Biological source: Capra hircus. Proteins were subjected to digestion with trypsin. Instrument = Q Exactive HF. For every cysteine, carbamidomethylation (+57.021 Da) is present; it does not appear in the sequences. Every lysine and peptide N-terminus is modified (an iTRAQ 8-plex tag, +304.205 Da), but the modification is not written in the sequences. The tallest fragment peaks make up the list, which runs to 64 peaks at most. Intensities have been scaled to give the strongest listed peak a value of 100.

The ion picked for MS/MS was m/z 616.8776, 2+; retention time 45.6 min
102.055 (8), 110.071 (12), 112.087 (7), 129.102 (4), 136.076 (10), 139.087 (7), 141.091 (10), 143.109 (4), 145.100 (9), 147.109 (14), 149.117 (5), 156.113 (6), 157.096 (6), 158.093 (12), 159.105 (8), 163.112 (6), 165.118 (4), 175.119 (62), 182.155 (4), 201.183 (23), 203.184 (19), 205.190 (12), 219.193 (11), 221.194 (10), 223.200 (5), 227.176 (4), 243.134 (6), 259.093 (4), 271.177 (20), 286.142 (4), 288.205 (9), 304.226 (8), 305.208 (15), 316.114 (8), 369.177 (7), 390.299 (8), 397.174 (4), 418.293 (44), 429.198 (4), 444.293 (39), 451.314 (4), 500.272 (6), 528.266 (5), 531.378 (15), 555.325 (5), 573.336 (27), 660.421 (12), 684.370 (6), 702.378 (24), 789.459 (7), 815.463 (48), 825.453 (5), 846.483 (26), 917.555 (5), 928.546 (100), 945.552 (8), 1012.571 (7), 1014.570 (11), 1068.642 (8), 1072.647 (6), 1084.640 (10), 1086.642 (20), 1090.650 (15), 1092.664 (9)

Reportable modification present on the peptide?
Modifications to report: none.

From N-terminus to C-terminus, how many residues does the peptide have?
Its length is 8 residues.

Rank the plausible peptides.
LLEEGVLR (secure, 99%)

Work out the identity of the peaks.
175.119: y1, 815.463: y7, 418.293: b1, 444.293: y4, 573.336: y5, 846.483: b5, 702.378: y6, 271.177: y2-NH3, 531.378: b2, 158.093: y1-NH3, 660.421: b3, 288.205: y2, 102.055: Imm-E, 316.114: int(EEG), 945.552: b6, 390.299: a1, 112.087: Imm-R-NH3, 789.459: b4, 684.370: y6-H2O, 243.134: int(LE), 157.096: int(GV), 917.555: a6, 555.325: y5-H2O, 286.142: int(EGV), 429.198: int(LEEG), 259.093: int(EE), 129.102: int(GV-CO)

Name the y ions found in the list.
y1, y2, y4, y5, y6 and y7.

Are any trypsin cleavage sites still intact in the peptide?
None.

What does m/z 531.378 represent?
m/z 531.378 corresponds to b2, i.e. the first 2 residues (LL), charge 1+.